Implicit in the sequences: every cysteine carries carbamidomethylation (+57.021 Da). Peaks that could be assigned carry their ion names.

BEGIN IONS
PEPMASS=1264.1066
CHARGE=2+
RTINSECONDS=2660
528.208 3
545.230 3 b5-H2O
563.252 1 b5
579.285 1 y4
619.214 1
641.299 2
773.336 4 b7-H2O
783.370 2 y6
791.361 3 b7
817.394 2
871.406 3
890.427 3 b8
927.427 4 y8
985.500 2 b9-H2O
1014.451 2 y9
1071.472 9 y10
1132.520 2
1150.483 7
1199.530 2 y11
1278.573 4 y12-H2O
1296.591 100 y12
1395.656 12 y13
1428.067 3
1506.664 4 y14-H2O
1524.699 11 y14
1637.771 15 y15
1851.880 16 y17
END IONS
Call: QDAFTLDVLEVPQGSGSGFVW(diox)DK - good, 85%; else anything else - speculative, 15%
PTMs: dioxidation on W21
Monoisotopic mass: 2526.1914 Da
Error: +2.8 ppm
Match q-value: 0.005

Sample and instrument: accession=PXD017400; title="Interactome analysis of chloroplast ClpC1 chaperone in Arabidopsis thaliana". The origin of the sample is Arabidopsis thaliana. Sample details: material: rosette leaf, StrepTactin affinity eluate. The proteins underwent trypsin digestion. The instrument used was Q Exactive.